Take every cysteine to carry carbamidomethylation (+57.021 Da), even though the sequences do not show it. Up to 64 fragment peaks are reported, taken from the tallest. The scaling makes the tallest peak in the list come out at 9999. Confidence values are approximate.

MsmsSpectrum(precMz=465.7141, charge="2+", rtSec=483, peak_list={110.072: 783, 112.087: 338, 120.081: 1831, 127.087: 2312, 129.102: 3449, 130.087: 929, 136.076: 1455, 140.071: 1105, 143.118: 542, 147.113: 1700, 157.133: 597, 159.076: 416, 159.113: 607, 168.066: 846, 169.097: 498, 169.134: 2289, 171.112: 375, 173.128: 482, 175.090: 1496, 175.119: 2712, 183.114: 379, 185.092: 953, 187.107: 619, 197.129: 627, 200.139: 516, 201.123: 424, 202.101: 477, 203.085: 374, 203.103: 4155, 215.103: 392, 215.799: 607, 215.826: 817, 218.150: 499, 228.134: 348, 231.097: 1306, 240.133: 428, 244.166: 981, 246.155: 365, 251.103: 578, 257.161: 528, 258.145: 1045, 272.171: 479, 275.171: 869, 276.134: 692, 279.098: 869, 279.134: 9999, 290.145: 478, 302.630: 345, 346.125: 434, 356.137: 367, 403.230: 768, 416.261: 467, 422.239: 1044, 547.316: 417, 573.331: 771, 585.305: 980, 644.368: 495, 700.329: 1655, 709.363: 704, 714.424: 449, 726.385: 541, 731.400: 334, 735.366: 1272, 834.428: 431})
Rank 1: TEDYFQK
Assignment confidence: confident
PTMs: none
Elemental formula: C42H59N9O15
Theoretical neutral mass: 929.4131 Da
Precursor error: +0.6 ppm
Explained intensity: 32%
Protein match: Photosystem I subunit O (LOC100840579, I1IXJ8)
Protein positions: 138-144
Taxon: Brachypodium distachyon
Order taken from the database: T1-E2
Fragment assignments:
120.081: Imm-F
129.102: y1-H2O
130.087: y1-NH3
136.076: Imm-Y
147.113: y1
203.103: a2
231.097: b2
257.161: y2-H2O
258.145: y2-NH3
275.171: y2
346.125: b3
422.239: y3
585.305: y4
700.329: y5

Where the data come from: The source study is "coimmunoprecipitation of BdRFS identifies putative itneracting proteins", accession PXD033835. The sample derives from Brachypodium distachyon. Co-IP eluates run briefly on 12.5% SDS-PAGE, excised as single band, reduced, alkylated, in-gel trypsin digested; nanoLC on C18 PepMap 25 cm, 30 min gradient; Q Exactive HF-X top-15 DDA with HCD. Experimental condition: material: leaf; health: healthy; extract: co-immunoprecipitation eluate, in-gel trypsin digest. The sample was digested using trypsin. The fragments were produced by HCD.